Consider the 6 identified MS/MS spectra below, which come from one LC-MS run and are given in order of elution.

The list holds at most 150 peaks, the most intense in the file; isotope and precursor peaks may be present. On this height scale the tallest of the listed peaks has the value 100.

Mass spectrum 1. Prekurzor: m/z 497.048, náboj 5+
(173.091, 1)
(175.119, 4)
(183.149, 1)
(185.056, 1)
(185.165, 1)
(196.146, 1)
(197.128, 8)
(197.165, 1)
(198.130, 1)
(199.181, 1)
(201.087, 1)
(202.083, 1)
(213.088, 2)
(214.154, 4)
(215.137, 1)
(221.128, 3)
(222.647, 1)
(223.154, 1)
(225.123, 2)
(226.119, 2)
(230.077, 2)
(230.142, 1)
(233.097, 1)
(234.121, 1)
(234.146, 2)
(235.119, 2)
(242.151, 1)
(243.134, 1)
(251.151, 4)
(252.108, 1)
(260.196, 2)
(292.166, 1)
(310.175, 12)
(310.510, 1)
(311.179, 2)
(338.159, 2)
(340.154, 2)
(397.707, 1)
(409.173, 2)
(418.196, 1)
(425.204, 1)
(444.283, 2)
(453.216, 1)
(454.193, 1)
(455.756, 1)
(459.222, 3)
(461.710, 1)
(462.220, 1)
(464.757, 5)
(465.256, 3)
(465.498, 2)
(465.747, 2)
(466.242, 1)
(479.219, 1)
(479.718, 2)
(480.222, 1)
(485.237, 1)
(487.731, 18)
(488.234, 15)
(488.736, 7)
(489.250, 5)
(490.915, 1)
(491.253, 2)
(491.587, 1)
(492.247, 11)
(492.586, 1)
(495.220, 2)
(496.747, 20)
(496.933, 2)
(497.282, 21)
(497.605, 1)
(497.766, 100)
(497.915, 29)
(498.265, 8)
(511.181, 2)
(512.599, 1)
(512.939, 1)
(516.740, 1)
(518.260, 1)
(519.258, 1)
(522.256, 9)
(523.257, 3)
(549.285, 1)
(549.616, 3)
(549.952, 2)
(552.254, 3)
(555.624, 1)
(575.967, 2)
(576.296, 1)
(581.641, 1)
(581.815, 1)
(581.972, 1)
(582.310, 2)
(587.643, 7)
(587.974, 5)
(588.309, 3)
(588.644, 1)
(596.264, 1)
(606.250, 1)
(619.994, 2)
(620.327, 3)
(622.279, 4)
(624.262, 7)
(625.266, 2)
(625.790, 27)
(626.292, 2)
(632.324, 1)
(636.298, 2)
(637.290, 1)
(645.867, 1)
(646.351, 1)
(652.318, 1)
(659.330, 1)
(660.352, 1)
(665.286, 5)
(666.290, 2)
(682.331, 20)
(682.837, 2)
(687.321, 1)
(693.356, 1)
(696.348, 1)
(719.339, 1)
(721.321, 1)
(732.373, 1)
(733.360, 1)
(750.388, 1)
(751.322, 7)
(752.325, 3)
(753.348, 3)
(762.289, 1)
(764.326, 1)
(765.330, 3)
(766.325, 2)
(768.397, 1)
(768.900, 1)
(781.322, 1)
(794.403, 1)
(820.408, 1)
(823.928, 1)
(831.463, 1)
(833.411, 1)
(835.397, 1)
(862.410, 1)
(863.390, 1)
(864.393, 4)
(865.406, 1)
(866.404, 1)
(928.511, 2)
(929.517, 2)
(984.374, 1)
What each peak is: y2+ +SK (234.15), y4+ +PL (444.28), y4++ (222.65), y8+ (831.46), y9+ +P (928.51), y9++ (464.76), y9+++ (310.18), y11++ +PH (581.82), y12++ +K (645.87), y14++ +NM (768.40), y16+++ +PQ (587.64), y17+++ +P (619.99), b2+ +LH (251.15), b4+ +ED (495.22), b5+ +E (624.26), b6+ +P (721.32), b10++ (596.26), b17+++ (637.29), y9-H2O++ (455.76), y15-NH3++ (823.93), b5-H2O+ (606.25), a2+ (223.15), internal PGSDK (485.24), internal HEDE (511.18), internal PPQNMK (696.35), y9+++ isotope (310.51), y9++ isotope (465.26), y16+++ isotope (587.97), y16+++ 2nd isotope (588.31), y16+++ 3rd isotope (588.64), y17+++ isotope (620.33), b5+ isotope (625.27), y14++ isotope (768.90), y9+ isotope (929.52)
Plausible peptides:
#1 LHEDEPPQNMKPHPGSDKPLSK 0.99
Modified residues: none; Explained intensity: 15%; Bond coverage: 12 of 21
Probably mixed in: QIDNPDYK/2 at m/z 496.74, with b2+ (242.15), y3+ (425.20), y4+ (522.26), y5+ (636.30), y6+ (751.32)

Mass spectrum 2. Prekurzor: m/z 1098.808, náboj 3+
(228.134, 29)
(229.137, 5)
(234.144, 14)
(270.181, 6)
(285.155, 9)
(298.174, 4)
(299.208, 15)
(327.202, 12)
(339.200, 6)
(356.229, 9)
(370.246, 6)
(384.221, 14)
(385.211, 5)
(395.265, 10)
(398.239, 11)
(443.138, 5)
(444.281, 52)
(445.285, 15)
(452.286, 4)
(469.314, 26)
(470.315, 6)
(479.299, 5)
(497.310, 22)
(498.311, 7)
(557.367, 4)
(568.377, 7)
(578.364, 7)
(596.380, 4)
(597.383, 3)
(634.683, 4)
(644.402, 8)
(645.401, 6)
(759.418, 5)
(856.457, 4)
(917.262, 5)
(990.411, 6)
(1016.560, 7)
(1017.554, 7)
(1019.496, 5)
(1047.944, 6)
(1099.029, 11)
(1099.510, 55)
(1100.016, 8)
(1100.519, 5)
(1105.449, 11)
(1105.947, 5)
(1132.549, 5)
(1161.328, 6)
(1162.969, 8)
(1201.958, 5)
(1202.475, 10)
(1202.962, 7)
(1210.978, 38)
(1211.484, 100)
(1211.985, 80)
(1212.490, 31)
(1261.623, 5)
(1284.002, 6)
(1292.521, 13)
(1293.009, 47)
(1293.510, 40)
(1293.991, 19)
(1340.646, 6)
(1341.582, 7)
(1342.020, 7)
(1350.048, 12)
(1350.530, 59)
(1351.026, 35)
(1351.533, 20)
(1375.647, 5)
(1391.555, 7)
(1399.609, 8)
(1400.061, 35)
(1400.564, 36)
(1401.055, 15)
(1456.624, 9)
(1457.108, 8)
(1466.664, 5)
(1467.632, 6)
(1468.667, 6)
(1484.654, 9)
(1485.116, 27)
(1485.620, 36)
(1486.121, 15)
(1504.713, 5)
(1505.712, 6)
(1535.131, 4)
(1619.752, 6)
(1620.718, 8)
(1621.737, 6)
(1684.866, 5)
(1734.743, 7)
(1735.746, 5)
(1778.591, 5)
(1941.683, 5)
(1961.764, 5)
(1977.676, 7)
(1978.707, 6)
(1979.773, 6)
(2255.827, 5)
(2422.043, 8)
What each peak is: y2+ +SK (234.14), y4+ +PL (444.28), y5+ +L (557.37), y6+ +S (644.40), y7+ +D (759.42), y9+ +KE (1016.56), y12+ +DED (1375.65), y13+ +E (1504.71), y14+ +D (1619.75), y15+ +D (1734.74), y21++ (1210.98), y22++ +Y (1292.52), y23++ +D (1350.05), b3+ +GGL (228.13), b4+ +V (327.20), b5+ +G (384.22), b6+ +L (497.31), b7+ +V (596.38), y5-H2O++ (270.18), y17-NH3+ (1961.76), y21-H2O++ (1201.96), y21-NH3++ (1202.48), y22-NH3++ (1284.00), b6-H2O+ (479.30), b7-H2O+ (578.36), b9-H2O+ (856.46), a4+ (299.21), a5+ (356.23), a6+ (469.31), a7+ (568.38), internal SLP (298.17), internal PDDD (443.14), b3+ isotope (229.14), y4+ isotope (445.29), a6+ isotope (470.32), b6+ isotope (498.31), b7+ isotope (597.38), y6+ isotope (645.40), y21++ isotope (1211.48), y21++ 2nd isotope (1211.99), y21++ 3rd isotope (1212.49), y13+ isotope (1505.71), y15+ isotope (1735.75)
Plausible peptides:
#1 GGLVGLVDYPDDDEDDDEDEDKEDSLPLSK 0.99
Modified residues: none; Explained intensity: 47%; Bond coverage: 17 of 29

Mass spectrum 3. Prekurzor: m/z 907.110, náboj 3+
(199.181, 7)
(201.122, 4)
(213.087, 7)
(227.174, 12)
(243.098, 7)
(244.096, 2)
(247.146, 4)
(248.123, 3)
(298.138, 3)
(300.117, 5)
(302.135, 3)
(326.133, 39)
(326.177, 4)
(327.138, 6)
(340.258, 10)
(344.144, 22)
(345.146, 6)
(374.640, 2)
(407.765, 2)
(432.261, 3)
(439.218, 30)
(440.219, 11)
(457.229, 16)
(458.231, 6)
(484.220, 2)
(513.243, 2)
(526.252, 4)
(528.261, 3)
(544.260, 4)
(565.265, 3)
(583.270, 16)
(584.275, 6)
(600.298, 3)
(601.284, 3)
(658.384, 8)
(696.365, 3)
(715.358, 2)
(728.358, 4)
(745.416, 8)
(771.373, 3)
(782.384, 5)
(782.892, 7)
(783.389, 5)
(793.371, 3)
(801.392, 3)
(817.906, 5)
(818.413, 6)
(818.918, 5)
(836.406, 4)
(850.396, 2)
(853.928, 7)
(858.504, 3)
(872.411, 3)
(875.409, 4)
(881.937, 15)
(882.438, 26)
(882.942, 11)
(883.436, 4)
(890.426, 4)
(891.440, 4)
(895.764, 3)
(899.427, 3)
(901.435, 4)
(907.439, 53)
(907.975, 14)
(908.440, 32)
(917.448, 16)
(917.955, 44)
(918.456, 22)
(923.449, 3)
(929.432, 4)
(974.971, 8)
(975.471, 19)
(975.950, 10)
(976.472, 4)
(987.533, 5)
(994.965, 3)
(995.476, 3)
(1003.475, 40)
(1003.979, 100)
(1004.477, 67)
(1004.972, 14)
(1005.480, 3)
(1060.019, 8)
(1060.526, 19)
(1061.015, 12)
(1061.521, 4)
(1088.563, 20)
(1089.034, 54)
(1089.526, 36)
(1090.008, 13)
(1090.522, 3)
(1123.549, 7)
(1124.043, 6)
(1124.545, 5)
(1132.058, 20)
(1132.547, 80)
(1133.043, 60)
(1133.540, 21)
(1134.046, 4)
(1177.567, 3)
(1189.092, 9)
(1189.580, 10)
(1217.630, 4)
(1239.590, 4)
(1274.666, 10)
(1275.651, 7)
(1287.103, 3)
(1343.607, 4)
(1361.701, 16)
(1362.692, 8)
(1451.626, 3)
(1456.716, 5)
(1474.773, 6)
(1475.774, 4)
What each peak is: y3+ +TRR (432.26), y16++ (782.38), y17++ +A (817.91), y19++ +GA (881.94), y20++ +A (917.45), y21++ +D (974.97), y22++ +G (1003.48), y23++ +L (1060.02), y25++ +SG (1132.06), b2+ +[+42.0106]-AE (243.10), b3+ +T (344.14), b4+ +L (457.23), b5+ +S (544.26), b6+ +G (601.28), b8+ +LG (771.37), y12-H2O+ (1275.65), y22-NH3++ (994.97), y25-NH3++ (1123.55), b3-H2O+ (326.13), b4-H2O+ (439.22), b5-H2O+ (526.25), b6-H2O+ (583.27), b7-H2O+ (696.37), precursor-NH3+++ (901.44), b3-H2O+ isotope (327.14), b3+ isotope (345.15), b4-H2O+ isotope (440.22), b4+ isotope (458.23), b6-H2O+ isotope (584.28), y16++ isotope (782.89), y16++ 2nd isotope (783.39), y17++ isotope (818.41), y17++ 2nd isotope (818.92), y19++ isotope (882.44), y19++ 2nd isotope (882.94), y19++ 3rd isotope (883.44), y22-NH3++ isotope (995.48), y23++ isotope (1060.53), y25-NH3++ isotope (1124.04), y25-NH3++ 2nd isotope (1124.55)
Plausible peptides:
#1 [+42.0106]-AETLSGLGDAGAAGAAAVSSAASETETRR 0.90
Modified residues: acetylation on the N-terminus; Explained intensity: 31%; Bond coverage: 12 of 28; Protein's organism: Cricetulus griseus

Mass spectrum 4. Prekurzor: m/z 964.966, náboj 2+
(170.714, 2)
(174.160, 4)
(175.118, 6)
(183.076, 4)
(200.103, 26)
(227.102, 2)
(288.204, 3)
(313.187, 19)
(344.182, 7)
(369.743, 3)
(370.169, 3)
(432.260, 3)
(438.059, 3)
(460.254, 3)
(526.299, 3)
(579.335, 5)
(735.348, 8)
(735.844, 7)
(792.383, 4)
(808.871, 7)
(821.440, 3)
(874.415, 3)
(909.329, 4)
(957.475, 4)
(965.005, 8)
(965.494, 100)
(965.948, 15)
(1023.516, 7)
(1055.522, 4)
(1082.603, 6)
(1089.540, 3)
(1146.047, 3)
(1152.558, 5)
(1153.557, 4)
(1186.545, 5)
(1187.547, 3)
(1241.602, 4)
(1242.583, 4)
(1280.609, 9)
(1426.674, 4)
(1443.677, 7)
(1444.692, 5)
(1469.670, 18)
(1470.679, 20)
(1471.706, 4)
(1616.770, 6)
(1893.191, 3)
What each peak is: y9+ (1055.52), y11+ +AD (1241.60), y13+ +PM (1469.67), y13++ (735.35), y14+ +F (1616.77), y14++ (808.87), b2+ +AQ (200.10), b3+ +I (313.19), b4+ +F (460.25), b8+ (874.42), y10-H2O+ (1152.56), b2-NH3+ (183.08), a4+ (432.26), y13++ isotope (735.84), y10-H2O+ isotope (1153.56), y13+ isotope (1470.68)
Plausible peptides:
#1 AQIFPMADDYTDSLITK 0.90
Modified residues: none; Explained intensity: 37%; Bond coverage: 5 of 16; Protein's organism: Cricetulus griseus

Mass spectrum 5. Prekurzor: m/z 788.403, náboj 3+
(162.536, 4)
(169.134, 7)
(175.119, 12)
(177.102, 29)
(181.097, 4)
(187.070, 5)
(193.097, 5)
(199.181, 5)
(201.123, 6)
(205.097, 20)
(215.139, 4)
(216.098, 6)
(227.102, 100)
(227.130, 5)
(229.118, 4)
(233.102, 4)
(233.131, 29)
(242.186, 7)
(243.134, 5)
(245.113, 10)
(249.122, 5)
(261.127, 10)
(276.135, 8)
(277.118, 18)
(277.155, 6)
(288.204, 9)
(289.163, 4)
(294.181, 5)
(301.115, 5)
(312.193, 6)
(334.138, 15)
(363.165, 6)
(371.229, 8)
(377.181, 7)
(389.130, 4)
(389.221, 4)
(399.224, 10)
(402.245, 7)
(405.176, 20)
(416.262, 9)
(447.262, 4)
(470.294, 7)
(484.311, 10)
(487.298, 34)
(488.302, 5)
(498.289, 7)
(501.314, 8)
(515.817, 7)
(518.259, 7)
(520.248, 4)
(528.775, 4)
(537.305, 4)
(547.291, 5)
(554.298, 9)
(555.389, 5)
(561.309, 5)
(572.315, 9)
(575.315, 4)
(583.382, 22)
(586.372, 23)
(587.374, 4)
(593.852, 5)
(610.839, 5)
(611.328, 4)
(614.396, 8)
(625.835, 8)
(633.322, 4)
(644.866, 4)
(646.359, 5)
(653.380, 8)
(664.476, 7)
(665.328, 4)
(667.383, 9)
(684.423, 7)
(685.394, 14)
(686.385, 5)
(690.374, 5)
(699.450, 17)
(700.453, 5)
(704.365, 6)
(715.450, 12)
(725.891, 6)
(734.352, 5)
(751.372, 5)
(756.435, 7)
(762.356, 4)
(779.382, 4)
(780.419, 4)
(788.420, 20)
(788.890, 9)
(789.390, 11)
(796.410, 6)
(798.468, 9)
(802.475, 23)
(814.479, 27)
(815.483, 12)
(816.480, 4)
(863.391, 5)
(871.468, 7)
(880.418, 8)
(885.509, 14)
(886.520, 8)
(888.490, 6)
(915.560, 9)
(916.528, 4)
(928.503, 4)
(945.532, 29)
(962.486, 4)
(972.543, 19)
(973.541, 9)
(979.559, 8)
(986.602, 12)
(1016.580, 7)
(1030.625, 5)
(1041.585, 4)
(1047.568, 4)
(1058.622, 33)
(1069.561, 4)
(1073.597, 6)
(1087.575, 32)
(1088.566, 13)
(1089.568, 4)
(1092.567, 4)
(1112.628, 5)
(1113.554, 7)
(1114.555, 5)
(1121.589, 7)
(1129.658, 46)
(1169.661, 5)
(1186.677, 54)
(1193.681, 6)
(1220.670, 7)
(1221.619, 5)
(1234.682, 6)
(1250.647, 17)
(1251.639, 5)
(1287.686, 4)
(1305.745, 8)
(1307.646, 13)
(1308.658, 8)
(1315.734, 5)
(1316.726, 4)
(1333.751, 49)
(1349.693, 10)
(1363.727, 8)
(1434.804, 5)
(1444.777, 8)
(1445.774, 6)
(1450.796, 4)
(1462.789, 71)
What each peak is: y1+ +R (175.12), y2+ +L (288.20), y3+ +Q (416.26), y4+ +A (487.30), y5+ +V (586.37), y6+ +L (699.45), y7+ +D (814.48), y8+ +A (885.51), y9+ +S (972.54), y10+ +D (1087.58), y11+ +Y (1250.65), y12+ +G (1307.65), b2+ +M[+15.9949]L (261.13), b5+ +PTI (572.32), b6+ +I (685.39), b7+ +A (756.44), b8+ +D (871.47), b11+ +NAG (1113.55), y7-NH3++ (399.22), y10-H2O+ (1069.56), b3-CH4SO+ (294.18), b5-H2O+ (554.30), b6-H2O+ (667.38), a2+ (233.13), internal ADN (301.12), internal LPT (312.19), internal DSAD (389.13), y4+ isotope (488.30), y5+ isotope (587.37), y6+ isotope (700.45), y7+ isotope (815.48), y7+ 2nd isotope (816.48), y8+ isotope (886.52), y9+ isotope (973.54), b11+ isotope (1114.56), y12+ isotope (1308.66)
Plausible peptides:
#1 M[+15.9949]LPTIIADNAGYDSADLVAQLR 0.99
Modified residues: oxidation on M1; Explained intensity: 27%; Bond coverage: 17 of 21; Protein's organism: Cricetulus griseus
Probably mixed in: KPLVIIAEDVDGEALSTLVLNR/3 at m/z 789.12, with y2+ (289.16), y3+ (402.25), y4+ (501.31), y5+ (614.40), b6+ (664.48), y6+ (715.45), y7+ (802.48), y8+ (915.56), y9+ (986.60), b11+ (1193.68), y12+ (1287.69)

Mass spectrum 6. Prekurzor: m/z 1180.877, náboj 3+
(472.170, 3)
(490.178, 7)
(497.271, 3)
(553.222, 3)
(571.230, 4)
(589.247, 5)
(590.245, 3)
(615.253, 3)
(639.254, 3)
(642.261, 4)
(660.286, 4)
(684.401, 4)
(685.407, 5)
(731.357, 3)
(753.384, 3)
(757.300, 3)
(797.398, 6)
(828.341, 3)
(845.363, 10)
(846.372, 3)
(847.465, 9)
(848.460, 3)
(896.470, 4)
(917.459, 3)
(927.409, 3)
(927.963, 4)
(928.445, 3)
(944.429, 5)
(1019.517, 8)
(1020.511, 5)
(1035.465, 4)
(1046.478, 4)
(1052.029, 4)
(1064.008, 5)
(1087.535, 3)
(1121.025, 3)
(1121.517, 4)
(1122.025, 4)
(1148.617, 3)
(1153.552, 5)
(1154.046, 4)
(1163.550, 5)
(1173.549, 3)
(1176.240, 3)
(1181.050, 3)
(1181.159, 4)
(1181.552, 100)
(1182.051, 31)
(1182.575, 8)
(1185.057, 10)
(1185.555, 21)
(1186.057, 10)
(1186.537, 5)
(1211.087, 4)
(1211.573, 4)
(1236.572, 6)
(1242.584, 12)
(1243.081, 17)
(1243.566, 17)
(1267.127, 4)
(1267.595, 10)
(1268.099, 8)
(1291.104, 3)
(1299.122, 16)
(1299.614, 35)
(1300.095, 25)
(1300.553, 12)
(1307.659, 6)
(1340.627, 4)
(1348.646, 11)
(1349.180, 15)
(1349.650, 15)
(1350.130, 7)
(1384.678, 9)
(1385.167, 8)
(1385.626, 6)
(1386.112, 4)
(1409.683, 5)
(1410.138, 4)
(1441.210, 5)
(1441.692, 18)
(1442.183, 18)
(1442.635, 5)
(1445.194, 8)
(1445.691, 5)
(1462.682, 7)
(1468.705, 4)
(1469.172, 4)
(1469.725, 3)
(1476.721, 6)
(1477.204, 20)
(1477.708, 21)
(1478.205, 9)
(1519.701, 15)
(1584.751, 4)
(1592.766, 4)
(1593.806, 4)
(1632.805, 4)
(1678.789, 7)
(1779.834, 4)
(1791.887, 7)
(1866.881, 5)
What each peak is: y6+ (684.40), y7+ +Y (847.47), y9+ +GD (1019.52), y14++ (753.38), y15+ +S (1592.77), y20++ (1121.03), y22++ +GA (1185.06), y23++ +D (1242.58), y24++ +L (1299.12), y25++ +V (1348.65), y27++ +NA (1441.21), y28++ +A (1476.72), b5+ (490.18), b6+ +V (589.25), b7+ +A (660.29), b9+ +NA (845.36), b10+ +V (944.43), b5-H2O+ (472.17), b6-H2O+ (571.23), b7-H2O+ (642.26), b8-NH3+ (757.30), b9-NH3+ (828.34), b10-NH3+ (927.41), b13-H2O+ (1211.57), b6+ isotope (590.25), b9+ isotope (846.37), y7+ isotope (848.46), y9+ isotope (1020.51), y20++ isotope (1121.52), y20++ 2nd isotope (1122.03), y22++ isotope (1185.56), y22++ 2nd isotope (1186.06), y23++ isotope (1243.08), y24++ isotope (1299.61)
Plausible peptides:
#1 AESSDVANAVLDGADC[+57.0215]IM[+15.9949]LSGETAKGDYPLEAVR 0.90
Modified residues: carbamidomethylation on C16 and oxidation on M18; Explained intensity: 30%; Bond coverage: 13 of 33

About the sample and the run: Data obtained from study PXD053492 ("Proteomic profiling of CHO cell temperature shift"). This one is from Cricetulus griseus. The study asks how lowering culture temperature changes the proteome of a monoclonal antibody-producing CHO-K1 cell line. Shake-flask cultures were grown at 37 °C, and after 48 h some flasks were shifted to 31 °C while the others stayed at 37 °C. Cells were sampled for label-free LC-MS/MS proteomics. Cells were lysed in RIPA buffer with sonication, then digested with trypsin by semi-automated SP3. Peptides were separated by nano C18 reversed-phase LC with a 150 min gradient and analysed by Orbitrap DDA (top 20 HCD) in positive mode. Conditions of this sample: strain: CHO-K1 (monoclonal antibody producing); material: cells; medium: SFM-II; treatment: temperature shift to 31 °C. The peptides come from proteins digested with trypsin. Instrument: Orbitrap Eclipse, HCD.